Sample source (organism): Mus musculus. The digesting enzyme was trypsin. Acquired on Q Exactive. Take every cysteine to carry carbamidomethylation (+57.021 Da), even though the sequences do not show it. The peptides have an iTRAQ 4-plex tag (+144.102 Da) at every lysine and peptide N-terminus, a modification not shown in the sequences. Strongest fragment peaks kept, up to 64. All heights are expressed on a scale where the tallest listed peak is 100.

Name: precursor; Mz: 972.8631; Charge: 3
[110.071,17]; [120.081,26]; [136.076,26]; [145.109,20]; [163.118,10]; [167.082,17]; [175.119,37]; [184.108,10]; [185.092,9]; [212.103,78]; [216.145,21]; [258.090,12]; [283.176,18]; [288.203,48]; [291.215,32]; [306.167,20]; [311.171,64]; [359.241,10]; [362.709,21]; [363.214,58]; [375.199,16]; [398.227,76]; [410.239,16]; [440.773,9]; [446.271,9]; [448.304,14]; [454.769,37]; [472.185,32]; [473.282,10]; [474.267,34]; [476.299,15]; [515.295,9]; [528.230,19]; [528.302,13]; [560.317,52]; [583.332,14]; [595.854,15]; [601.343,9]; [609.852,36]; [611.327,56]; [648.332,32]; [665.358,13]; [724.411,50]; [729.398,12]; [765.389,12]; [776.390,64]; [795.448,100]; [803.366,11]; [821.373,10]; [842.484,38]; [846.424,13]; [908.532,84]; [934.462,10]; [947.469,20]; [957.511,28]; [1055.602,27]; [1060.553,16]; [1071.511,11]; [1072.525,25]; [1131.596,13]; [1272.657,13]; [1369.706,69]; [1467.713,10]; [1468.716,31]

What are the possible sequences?
TEVHLAIPNVVMVPSLDDIQQAINR (99%)

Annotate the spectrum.
110.071: H immonium; 145.109: cleaved tag; 167.082: int(PS-H2O); 175.119: y1; 184.108: int(PN-CO); 185.092: int(PS); 212.103: int(PN); 306.167: b4++; 311.171: int(PNV); 362.709: b5++; 375.199: b2; 398.227: b6++; 410.239: int(PNVV); 446.271: a3; 454.769: b7++; 473.282: y4; 474.267: b3; 528.230: int(PSLDD); 560.317: b9++; 583.332: a4; 601.343: y5; 609.852: b10++; 611.327: b4; 724.411: b5; 729.398: y6; 795.448: b6; 842.484: y7; 908.532: b7; 957.511: y8; 1272.657: y11; 1369.706: y12

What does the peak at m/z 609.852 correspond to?
The ion b10++ gives the peak at m/z 609.852; it corresponds to the first 10 residues (TEVHLAIPNV), charge 2+.

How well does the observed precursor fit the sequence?
The mass error is +0.5 ppm, as the calculated m/z is 972.8626.

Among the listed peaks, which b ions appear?
b2, b3, b4, b5, b6, b7, b9 and b10.